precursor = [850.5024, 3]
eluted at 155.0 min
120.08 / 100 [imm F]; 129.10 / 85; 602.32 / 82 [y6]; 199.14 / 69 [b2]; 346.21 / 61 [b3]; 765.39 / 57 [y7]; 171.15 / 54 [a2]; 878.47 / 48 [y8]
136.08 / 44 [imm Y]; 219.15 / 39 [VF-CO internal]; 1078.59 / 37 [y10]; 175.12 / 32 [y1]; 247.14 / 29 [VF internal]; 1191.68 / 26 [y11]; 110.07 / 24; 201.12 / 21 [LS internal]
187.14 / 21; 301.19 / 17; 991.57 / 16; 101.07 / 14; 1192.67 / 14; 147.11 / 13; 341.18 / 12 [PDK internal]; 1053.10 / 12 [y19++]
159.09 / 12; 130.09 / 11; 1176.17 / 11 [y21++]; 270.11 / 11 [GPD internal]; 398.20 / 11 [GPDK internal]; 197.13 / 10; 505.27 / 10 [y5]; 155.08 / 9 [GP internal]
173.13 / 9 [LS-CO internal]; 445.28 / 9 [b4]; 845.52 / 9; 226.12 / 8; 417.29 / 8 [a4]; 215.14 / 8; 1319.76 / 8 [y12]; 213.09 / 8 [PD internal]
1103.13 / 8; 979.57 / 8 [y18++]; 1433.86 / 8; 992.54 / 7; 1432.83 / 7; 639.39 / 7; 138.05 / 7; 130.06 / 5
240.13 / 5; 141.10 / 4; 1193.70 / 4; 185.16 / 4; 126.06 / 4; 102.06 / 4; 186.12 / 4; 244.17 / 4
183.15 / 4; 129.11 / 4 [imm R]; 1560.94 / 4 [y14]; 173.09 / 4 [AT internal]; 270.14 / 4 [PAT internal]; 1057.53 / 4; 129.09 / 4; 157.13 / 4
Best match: VVFVFGPDKKLKLSILYPATTGR [high]
PTMs: none | Monoisotopic mass: 2548.4781 Da | Mass error: +2.8 ppm | From protein: Peroxiredoxin-6 (PRDX6, P30041) | Observed mass: 2548.485 Da | Residues the ladder does not order: G6-K9, K10-L11, S14-I15, A19-G22

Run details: The sample was taken from Homo sapiens. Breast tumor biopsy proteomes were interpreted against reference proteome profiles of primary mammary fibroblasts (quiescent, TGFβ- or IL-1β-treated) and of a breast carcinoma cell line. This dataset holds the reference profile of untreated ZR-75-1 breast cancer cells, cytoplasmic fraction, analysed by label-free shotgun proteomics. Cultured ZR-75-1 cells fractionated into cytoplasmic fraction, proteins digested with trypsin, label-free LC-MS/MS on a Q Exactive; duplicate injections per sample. Recorded for this sample: strain: ZR-75-1; material: cultured breast cancer cells; health: breast carcinoma cell line; method: label-free LC-MS/MS, Q Exactive. Proteins were cut into peptides with trypsin. The experiment used HCD for fragmentation.